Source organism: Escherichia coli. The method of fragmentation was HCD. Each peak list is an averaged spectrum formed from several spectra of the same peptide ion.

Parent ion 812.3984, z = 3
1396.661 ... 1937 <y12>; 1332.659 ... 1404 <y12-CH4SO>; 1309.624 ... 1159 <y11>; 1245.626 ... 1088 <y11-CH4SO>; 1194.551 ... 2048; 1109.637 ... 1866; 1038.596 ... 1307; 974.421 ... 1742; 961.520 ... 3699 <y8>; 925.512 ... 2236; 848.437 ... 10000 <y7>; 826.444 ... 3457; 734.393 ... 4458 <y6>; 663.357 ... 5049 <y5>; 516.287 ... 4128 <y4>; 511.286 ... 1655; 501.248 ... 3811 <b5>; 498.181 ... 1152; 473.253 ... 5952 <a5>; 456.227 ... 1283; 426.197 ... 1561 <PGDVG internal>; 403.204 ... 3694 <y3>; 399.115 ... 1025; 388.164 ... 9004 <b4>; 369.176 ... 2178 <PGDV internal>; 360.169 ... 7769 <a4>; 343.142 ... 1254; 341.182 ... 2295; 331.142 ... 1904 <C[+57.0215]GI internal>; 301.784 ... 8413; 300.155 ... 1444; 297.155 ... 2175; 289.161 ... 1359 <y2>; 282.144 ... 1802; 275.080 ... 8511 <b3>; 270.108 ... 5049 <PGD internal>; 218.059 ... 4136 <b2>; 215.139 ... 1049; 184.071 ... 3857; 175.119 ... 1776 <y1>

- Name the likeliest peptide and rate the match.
  GC[+57.0215]GIIPGDVGLSSNM[+15.9949]INAFLNNR
How sure: secure, 99%

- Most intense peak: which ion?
  At m/z 848.437 the ion is y7, which denotes the last 7 residues (NAFLNNR), charge 1+.